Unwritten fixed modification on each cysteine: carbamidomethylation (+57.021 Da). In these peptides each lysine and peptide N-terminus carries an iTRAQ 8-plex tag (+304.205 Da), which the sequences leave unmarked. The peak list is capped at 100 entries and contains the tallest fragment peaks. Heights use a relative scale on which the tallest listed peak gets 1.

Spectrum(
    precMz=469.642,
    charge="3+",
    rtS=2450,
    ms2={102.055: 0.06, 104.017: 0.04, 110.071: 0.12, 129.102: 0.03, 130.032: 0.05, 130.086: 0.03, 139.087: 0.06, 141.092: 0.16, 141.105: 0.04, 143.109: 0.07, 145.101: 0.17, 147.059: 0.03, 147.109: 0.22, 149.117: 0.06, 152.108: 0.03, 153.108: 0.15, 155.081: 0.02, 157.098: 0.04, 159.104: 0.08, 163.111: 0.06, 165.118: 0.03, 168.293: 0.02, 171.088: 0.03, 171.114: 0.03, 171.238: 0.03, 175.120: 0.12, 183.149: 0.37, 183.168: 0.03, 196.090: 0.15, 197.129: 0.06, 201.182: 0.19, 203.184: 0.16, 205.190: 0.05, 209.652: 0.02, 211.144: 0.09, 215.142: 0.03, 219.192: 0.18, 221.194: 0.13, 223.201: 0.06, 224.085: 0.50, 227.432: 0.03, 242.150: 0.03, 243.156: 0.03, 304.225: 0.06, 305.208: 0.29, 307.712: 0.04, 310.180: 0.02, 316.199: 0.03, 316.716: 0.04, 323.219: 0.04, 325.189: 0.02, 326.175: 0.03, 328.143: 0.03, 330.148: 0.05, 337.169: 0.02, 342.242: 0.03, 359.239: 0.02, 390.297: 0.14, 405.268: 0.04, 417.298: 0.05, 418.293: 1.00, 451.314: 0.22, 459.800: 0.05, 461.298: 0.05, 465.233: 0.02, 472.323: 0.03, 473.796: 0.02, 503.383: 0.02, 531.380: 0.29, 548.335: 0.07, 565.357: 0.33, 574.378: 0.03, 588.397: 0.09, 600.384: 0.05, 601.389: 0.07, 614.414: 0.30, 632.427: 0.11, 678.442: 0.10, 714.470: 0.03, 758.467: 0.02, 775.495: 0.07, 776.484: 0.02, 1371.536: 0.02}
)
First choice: IITPLNK (0.99)
Mods: only the fixed ones
Elemental formula: C51[13C]14H115N15[15N]2O16
Monoisotopic mass: 1405.9118 Da
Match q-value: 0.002
Neutral mass: 1405.904 Da
Fragment matches:
451.31 y1
565.36 y2
678.44 y3
775.50 y4
418.29 b1
531.38 b2
632.43 b3
548.34 y2-NH3
758.47 y4-NH3
614.41 b3-H2O
390.30 a1
503.38 a2

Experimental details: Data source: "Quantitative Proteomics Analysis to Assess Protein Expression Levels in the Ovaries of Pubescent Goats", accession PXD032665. The origin of the sample is Capra hircus. Recorded for this sample: strain: Anhui white goat; material: ovary; itraq mix: prepubertal and pubertal ovaries. The peptides come from proteins digested with trypsin. Instrument used: Q Exactive HF.